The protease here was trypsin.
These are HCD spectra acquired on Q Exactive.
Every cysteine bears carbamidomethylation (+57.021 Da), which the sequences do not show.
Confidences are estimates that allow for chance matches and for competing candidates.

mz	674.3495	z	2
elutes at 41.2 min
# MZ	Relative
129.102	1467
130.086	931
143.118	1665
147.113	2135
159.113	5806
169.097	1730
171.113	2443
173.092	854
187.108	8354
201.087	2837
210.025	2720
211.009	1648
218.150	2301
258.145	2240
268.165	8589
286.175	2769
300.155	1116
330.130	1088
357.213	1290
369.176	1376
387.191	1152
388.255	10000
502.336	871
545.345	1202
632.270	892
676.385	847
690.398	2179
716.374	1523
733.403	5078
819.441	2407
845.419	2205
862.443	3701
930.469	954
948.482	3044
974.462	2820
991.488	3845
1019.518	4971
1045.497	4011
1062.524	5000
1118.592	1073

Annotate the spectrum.
129.10 y1-H2O; 130.09 y1-NH3; 143.12 internal VA-CO; 147.11 y1; 159.11 a2; 169.10 b2-H2O; 171.11 internal VA; 173.09 internal AE-CO; 187.11 b2; 201.09 internal AE; 218.15 y2; 258.15 internal SVA; 268.17 b3-H2O; 286.18 b3; 300.16 internal VAE; 330.13 internal AEE; 357.21 b4; 388.26 y4; 545.35 y5; 676.39 y6; 716.37 y7-NH3; 733.40 y7; 845.42 y8-NH3; 862.44 y8; 974.46 y9-NH3; 991.49 y9; 1045.50 y10-NH3; 1062.52 y10

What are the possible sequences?
1. VSVAEEGMR(+0.98)GLAK (high)

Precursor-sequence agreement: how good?
The computed m/z is 674.3505; the error is therefore -1.4 ppm.